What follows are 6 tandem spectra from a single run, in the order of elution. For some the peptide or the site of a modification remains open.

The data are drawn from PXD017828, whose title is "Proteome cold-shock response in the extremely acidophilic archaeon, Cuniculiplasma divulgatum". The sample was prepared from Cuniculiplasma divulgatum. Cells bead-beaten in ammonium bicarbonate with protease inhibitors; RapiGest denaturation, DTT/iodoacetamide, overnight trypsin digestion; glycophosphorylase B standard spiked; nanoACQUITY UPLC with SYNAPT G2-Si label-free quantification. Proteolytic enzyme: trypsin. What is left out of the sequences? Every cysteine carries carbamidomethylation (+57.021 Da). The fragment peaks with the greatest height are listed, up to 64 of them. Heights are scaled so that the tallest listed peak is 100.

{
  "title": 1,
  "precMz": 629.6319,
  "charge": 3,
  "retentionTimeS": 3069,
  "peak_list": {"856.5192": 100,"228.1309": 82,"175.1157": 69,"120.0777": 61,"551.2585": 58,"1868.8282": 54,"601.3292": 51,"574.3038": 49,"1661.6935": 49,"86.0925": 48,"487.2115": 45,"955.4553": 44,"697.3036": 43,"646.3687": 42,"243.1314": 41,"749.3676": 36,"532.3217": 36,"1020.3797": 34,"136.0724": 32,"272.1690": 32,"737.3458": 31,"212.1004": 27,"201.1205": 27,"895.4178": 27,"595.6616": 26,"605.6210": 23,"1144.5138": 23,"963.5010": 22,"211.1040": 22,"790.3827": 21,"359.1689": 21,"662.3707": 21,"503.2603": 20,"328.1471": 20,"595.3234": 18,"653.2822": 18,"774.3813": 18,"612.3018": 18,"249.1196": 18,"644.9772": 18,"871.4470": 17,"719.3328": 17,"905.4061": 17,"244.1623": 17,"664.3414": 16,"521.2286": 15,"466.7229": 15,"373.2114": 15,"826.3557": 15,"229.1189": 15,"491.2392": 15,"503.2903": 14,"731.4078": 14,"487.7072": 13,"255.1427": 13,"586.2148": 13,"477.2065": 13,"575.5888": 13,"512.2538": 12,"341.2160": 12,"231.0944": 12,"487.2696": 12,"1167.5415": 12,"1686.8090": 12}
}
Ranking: unassigned

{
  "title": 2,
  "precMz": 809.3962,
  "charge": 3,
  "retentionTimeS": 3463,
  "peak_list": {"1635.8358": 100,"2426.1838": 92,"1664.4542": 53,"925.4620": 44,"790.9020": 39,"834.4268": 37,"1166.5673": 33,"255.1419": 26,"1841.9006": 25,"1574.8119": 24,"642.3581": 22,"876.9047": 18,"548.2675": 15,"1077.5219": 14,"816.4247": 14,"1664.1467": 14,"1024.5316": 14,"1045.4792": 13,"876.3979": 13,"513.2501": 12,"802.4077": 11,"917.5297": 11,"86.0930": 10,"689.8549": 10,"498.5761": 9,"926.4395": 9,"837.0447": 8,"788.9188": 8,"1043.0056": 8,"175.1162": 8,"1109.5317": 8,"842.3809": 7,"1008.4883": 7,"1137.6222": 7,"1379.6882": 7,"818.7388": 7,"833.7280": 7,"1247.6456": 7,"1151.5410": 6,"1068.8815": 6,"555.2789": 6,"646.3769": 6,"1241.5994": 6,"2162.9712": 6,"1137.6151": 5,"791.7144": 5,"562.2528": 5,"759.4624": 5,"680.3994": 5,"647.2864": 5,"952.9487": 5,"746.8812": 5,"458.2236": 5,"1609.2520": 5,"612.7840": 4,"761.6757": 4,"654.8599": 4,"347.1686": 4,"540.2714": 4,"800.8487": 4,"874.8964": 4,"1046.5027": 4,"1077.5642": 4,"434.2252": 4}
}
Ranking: unidentified

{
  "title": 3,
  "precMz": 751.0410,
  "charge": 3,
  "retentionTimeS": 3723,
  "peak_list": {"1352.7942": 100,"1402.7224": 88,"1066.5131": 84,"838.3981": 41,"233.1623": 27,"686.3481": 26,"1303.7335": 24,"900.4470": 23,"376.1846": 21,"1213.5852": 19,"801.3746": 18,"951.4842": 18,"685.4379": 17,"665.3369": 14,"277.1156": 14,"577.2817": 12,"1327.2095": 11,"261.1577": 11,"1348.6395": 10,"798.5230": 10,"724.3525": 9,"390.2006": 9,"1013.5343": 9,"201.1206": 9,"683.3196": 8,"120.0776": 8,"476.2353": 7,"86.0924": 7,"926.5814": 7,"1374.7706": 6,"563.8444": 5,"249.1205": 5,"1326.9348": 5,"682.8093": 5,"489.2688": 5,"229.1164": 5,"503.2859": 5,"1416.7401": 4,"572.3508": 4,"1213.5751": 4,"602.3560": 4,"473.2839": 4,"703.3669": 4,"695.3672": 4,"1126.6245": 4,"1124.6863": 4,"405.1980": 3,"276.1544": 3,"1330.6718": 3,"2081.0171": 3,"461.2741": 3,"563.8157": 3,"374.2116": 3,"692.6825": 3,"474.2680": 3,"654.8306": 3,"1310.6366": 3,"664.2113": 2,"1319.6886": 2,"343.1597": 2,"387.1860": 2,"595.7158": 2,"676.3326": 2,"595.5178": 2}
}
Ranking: unassigned

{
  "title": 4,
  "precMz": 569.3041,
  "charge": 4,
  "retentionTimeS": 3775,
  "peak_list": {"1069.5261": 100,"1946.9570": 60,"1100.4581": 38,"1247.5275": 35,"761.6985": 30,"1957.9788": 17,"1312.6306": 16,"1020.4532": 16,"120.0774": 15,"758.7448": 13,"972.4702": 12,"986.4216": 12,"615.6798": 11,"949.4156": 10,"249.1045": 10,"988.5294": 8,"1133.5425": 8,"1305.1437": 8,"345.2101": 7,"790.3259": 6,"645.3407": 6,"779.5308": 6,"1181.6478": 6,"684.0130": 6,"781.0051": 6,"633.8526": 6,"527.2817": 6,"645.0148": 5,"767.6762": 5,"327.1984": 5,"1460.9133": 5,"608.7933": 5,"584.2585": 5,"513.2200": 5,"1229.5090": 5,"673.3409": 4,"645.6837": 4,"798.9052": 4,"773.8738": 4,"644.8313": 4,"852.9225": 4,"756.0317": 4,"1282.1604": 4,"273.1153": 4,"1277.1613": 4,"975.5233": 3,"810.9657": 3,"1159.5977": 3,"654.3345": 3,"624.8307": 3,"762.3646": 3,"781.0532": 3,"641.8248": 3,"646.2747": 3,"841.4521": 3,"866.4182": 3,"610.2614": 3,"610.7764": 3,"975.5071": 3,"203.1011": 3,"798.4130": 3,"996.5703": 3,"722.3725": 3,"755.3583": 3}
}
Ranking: unidentified

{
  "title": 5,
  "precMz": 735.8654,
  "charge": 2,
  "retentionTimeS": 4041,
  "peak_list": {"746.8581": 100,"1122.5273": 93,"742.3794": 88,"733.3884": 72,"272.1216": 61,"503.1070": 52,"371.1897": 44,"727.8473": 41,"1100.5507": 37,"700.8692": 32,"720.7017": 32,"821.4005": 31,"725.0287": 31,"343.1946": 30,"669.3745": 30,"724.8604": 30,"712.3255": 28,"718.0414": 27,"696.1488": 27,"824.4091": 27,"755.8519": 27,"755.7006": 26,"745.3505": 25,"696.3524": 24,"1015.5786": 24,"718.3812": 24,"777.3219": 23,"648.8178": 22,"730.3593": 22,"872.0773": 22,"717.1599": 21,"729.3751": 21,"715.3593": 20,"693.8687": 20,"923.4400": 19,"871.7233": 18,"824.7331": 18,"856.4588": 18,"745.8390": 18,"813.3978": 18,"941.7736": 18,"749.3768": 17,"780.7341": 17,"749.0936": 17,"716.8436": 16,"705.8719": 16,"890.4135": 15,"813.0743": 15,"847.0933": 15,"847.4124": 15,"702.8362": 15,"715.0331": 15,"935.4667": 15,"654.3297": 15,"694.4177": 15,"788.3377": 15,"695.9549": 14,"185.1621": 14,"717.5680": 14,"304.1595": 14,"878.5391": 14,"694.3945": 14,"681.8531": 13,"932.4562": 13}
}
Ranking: unassigned

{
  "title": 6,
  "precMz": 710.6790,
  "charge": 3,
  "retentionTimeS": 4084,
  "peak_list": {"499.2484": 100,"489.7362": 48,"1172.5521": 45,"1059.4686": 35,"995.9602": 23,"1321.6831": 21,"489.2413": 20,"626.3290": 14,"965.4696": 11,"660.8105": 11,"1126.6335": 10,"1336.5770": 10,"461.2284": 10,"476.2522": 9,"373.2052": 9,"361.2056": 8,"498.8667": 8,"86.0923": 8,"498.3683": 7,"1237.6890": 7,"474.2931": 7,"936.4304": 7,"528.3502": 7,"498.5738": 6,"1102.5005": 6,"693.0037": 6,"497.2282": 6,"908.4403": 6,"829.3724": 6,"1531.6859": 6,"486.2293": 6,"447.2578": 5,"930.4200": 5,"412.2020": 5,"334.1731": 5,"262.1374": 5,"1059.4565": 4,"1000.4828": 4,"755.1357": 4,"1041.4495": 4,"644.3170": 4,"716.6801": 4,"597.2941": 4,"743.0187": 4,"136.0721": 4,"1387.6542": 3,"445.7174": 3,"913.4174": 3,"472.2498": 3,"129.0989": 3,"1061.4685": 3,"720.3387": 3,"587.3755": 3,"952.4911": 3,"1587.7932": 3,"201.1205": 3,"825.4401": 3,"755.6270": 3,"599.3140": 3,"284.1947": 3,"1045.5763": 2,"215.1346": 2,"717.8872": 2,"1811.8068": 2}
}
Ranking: no confident match